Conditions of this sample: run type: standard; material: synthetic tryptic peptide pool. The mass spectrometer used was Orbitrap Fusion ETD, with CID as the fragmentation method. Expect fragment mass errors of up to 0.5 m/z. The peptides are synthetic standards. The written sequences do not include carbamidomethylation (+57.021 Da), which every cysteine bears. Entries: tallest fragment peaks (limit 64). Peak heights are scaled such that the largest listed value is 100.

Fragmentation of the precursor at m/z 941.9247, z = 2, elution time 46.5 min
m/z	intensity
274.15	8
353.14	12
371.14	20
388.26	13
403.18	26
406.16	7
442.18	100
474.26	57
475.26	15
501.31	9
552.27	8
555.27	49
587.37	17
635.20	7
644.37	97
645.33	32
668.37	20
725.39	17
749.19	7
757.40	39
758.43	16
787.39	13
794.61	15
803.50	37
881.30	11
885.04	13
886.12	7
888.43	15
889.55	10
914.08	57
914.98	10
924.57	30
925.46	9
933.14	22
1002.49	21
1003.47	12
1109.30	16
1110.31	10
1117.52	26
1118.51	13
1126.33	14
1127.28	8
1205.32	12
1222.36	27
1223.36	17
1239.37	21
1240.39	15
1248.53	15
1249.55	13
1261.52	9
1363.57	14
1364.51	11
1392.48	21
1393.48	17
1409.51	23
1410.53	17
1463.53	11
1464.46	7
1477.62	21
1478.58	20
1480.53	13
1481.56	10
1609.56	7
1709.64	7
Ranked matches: {"NYQNDMDNMLGLAEVR": "99%"}
Precursor error: -0.0 ppm
Matched intensity: 68%
Bond coverage: 14 of 15
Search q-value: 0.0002
Peak annotations:
274.15  y2
403.18  y3
474.26  y4
587.37  y5
644.37  y6
757.40  y7
888.43  y8
1002.49  y9
1117.52  y10
1248.53  y11
1363.57  y12
1477.62  y13
803.50  y14^2+
885.04  y15^2+
406.16  b3
635.20  b5
881.30  b7
1126.33  b9
1239.37  b10
1409.51  b12
1480.53  b13
1609.56  b14
388.26  b3-H2O
749.19  b6-NH3
1109.30  b9-NH3
1222.36  b10-NH3
1392.48  b12-NH3
1463.53  b13-NH3
933.14  parent-H2O^2+
475.26  y4 isotope
645.33  y6 isotope
758.43  y7 isotope
889.55  y8 isotope
1003.47  y9 isotope
1110.31  b9-NH3 isotope
1118.51  y10 isotope
1127.28  b9 isotope
1223.36  b10-NH3 isotope
1240.39  b10 isotope
1249.55  y11 isotope
1364.51  y12 isotope
1393.48  b12-NH3 isotope
1410.53  b12 isotope
1464.46  b13-NH3 isotope
1478.58  y13 isotope
1481.56  b13 isotope